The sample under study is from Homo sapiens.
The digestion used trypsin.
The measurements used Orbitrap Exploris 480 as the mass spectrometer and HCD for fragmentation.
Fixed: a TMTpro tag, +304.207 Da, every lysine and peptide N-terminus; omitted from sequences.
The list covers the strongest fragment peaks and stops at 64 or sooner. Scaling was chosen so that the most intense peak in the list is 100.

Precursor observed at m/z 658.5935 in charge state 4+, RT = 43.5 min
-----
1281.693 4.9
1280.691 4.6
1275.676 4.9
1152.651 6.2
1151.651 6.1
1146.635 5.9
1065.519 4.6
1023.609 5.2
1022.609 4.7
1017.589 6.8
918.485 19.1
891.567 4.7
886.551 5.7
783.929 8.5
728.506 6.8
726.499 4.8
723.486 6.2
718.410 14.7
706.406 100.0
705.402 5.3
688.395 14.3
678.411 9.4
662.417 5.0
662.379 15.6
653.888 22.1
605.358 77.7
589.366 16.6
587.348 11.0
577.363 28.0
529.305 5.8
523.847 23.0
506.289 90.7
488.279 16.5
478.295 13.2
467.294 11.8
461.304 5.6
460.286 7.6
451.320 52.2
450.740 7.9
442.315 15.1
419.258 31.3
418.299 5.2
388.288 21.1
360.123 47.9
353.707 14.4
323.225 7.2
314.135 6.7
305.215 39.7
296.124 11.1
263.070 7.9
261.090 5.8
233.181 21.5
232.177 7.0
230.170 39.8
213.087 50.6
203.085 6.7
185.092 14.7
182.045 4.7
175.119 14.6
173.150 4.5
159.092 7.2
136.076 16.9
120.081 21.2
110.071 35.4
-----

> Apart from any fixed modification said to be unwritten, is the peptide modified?
Yes, the peptide is modified: oxidation on M7.

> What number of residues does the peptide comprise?
Length: 14 residues.

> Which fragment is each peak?
y1 +K 451.320 | y2(2+) +K 442.315 | y3(2+) +Y 523.847 | y4(2+) +M 589.366 | y5(2+) +E 653.888 | y6(2+) +E 718.410 | y7(2+) +M 783.929 | b1 +N 419.258 | b2 +S 506.289 | b3 +V 605.358 | b4 +T 706.406 | b6 +PD 918.485 | b7 +M[+15.9949] 1065.519 | b2-H2O 488.279 | b3-H2O 587.348 | b4-H2O 688.395 | a2 478.295 | a3 577.363 | a4 678.411 | internal-PD-CO 185.092 | internal-PD 213.087 | internal-ME 261.090 | internal-DM[+15.9949] 263.070 | internal-TPD-H2O 296.124 | internal-TPD 314.135 | internal-PDM[+15.9949] 360.123 | imm Y 136.076 | whole tag 305.215

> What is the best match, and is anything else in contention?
{"NSVTPDM[+15.9949]MEEMYKK": "confident"}

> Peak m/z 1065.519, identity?
Ion b7 is the peak at m/z 1065.519: the first 7 residues (NSVTPDM), charge 1+.

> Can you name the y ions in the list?
y1, y2, y3, y4, y5, y6 and y7.

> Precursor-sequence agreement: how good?
Calculated m/z 658.5967 implies an error of -4.8 ppm.

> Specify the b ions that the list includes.
b1, b2, b3, b4, b6 and b7.